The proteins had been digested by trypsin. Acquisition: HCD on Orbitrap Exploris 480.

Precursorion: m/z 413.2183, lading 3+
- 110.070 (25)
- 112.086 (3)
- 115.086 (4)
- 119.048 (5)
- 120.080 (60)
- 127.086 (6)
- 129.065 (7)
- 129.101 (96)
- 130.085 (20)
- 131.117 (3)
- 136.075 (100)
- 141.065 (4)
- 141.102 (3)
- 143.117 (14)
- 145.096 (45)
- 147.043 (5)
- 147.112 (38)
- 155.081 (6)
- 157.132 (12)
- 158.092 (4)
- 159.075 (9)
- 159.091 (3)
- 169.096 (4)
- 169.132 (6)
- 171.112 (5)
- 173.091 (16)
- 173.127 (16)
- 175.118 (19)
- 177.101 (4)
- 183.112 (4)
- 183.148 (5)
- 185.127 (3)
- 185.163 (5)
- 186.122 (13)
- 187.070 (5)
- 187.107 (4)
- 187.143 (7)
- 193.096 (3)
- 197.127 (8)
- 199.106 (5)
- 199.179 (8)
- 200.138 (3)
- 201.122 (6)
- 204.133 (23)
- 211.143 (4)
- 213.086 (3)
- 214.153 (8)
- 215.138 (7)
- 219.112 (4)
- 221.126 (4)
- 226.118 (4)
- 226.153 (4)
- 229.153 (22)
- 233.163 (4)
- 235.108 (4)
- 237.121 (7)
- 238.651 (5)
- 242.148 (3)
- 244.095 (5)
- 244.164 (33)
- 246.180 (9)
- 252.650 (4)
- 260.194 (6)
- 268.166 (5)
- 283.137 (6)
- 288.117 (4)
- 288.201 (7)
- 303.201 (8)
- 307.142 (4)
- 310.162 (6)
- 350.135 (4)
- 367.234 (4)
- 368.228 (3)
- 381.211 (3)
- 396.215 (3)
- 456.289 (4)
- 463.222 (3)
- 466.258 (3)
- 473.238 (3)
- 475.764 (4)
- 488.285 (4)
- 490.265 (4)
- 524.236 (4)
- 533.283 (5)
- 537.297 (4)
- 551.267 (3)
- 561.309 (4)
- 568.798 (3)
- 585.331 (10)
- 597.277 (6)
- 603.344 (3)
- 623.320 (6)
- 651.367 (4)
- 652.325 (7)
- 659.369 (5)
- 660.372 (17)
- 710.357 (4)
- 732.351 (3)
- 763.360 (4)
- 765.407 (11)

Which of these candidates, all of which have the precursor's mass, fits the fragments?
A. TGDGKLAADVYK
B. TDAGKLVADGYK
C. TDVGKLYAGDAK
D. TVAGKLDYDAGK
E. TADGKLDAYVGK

TADGKLDAYVGK, option E. Counting the matched b and y ions gives 3 for A, 8 for B, 2 for C, 4 for D and 14 for E.

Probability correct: 99%
Annotated peaks: 129.10 y1-H2O | 130.09 y1-NH3 | 136.08 imm(Y) | 145.10 a2 | 147.11 y1 | 155.08 b2-H2O | 173.09 b2 | 186.12 y2-H2O | 187.11 y2-NH3 | 204.13 y2 | 237.12 b5++ | 288.12 b3 | 303.20 y3 | 350.14 internal DAY | 466.26 y4 | 473.24 b5 | 475.76 y9++ | 533.28 y10++ | 537.30 y5 | 568.80 y11++ | 652.33 y6 | 765.41 y7